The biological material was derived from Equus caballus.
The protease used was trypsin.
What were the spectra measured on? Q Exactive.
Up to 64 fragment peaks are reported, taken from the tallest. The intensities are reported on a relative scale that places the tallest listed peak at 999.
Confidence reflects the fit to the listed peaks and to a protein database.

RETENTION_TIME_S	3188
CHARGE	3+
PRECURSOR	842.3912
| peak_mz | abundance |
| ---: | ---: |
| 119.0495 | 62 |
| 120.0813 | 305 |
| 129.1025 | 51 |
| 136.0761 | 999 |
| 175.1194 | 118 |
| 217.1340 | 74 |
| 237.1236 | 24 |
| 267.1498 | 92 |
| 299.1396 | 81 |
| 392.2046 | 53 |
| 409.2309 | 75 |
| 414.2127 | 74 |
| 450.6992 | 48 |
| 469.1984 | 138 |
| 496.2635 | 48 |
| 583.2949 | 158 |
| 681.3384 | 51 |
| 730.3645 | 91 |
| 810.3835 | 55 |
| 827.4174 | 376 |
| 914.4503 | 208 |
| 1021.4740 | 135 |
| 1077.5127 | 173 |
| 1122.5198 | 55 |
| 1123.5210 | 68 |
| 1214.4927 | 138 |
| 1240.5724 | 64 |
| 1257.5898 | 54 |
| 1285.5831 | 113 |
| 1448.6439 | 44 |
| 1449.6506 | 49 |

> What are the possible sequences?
{"FFTREPQDTYYYSPFSSPHR": "high"}

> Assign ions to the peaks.
175.1194 [y1]; 409.2309 [y3]; 496.2635 [y4]; 583.2949 [y5]; 730.3645 [y6]; 827.4174 [y7]; 414.2127 [y7²⁺]; 914.4503 [y8]; 1077.5127 [y9]; 1240.5724 [y10]; 681.3384 [b5]; 1021.4740 [b8]; 1122.5198 [b9]; 1285.5831 [b10]; 1448.6439 [b11]; 392.2046 [y3-NH3]; 810.3835 [y7-NH3]; 267.1498 [a2]; 1257.5898 [a10]; 120.0813 [F immonium]; 136.0761 [Y immonium]; 1123.5210 [b9 M+1]; 1449.6506 [b11 M+1]

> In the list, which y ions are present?
y1, y3, y4, y5, y6, y7, y8, y9 and y10.

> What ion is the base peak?
m/z 136.0761 = Y immonium; the immonium ion of tyrosine.

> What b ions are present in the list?
b5, b8, b9, b10 and b11.

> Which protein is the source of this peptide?
Clusterin (CLU, Q29482), residues 194 to 213.